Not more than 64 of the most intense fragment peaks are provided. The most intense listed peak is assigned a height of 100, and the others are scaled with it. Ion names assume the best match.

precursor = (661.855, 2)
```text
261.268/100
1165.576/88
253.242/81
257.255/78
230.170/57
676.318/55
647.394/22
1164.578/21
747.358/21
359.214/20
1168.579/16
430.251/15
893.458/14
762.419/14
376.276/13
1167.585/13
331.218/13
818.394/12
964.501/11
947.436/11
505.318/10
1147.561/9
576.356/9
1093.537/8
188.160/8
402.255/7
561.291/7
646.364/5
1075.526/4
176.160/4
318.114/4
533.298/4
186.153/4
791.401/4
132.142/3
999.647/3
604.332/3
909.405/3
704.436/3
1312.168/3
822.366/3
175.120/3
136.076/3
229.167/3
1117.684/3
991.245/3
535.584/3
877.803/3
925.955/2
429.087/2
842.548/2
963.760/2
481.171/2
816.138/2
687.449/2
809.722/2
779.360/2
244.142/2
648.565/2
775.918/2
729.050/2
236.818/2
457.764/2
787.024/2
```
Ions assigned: {"376.276": "y1 +K[+229.1629]", "505.318": "y2 +E", "576.356": "y3 +A", "647.394": "y4 +A", "762.419": "y5 +D", "893.458": "y6 +M", "964.501": "y7 +A", "359.214": "b1 +[+229.1629]-E", "430.251": "b2 +A", "561.291": "b3 +M", "676.318": "b4 +D", "747.358": "b5 +A", "818.394": "b6 +A", "947.436": "b7 +E", "331.218": "a1", "402.255": "a2", "533.298": "a3", "318.114": "AMD internal", "230.170": "cleaved tag"}
Best match: [+229.1629]-EAMDAAEK[+229.1629]
Match confidence: 0.99
Competing matches: none close
Chemical formula: C50[13C]8H97N11[15N]2O19S; Explained intensity: 38%; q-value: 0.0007; Precursor neutral mass: 1321.695 Da; Order not fixed by the main ion series: none

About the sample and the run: The sample is from Mytilus galloprovincialis. The sample: run type: fraction series; material: gills; mixed conditions: control, solvent control (acetone) and TDCPP 10 µg/L at 7 and 28 days; extract: high pH reversed-phase peptide fraction; fraction: fraction 1. The proteins had been digested by trypsin. Source instrument: LTQ Orbitrap Elite.